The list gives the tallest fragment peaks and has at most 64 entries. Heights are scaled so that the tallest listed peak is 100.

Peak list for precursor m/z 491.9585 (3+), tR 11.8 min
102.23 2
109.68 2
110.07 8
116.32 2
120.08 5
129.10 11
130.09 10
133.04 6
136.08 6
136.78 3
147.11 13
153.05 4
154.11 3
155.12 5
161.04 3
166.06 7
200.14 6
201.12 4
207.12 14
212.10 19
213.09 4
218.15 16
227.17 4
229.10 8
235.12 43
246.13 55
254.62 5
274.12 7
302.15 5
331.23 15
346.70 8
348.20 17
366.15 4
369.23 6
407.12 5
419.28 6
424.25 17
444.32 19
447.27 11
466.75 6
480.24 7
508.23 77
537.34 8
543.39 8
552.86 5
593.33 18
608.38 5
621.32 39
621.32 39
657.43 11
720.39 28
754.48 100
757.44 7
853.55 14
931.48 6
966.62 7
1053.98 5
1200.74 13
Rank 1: C(cam)LPHIVPNVLLAK - 99%
Modified residues: carbamidomethylation on C1 | Formula: C68H116N18O16S | Share of listed intensity explained: 78% | Backbone bonds with an ion: 10 of 12 | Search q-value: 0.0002 | Measured neutral mass: 1472.854 Da
Assignments:
y7: 754.48
b4: 508.23
a2: 246.13
int. PH: 235.12
b5: 621.32
b6: 720.39
int. PN: 212.10
y4: 444.32
int. LPH: 348.20
int. IVPN: 424.25
y2: 218.15
y3: 331.23
y8: 853.55
int. PH-CO: 207.12
y11: 1200.74
y1: 147.11
y6: 657.43
y1-H2O: 129.10
int. PHIV: 447.27
y1-NH3: 130.09
imm H: 110.07
y5: 543.39
int. PNVLL: 537.34
b2: 274.12
a1: 133.04
y7-NH3++: 369.23
b8: 931.48
y2-H2O: 200.14
int. PNVLLA: 608.38
b4++: 254.62
y2-NH3: 201.12
int. LL: 227.17

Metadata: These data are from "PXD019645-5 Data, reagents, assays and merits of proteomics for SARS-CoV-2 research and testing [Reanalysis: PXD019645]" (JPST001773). Proteins were cut into peptides with trypsin. The instrument was Orbitrap Fusion Lumos.